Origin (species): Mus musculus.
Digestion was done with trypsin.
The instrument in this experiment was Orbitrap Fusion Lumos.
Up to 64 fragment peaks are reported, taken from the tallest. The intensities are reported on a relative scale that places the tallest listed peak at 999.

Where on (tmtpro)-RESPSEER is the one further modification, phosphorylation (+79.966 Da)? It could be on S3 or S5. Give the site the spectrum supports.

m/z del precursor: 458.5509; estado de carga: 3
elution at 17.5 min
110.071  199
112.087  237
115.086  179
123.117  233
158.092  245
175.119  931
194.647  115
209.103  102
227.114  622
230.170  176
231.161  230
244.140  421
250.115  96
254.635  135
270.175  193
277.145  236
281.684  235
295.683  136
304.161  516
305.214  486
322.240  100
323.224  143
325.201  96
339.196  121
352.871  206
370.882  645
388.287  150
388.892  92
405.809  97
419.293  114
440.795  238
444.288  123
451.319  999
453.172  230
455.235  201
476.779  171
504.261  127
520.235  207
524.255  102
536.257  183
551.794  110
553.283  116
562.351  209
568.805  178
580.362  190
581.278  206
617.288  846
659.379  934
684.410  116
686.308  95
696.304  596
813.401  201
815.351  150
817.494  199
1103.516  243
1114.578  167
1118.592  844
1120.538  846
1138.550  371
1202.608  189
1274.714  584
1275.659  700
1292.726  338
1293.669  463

Site assignment: S3 ((tmtpro)-RES(ph)PSEER). Fits S3, not S5: y4 at 520.235 and y5 at 617.288.

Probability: 99%
Ions assigned:
  659.379 b3-98
  175.119 y1
  617.288 y5
  304.161 y2
  305.214 cleaved tag
  158.092 y1-17
  112.087 imm R-17
  231.161 b1^2+
  520.235 y4
  815.351 y7-98
  295.683 b2^2+
  686.308 y6-98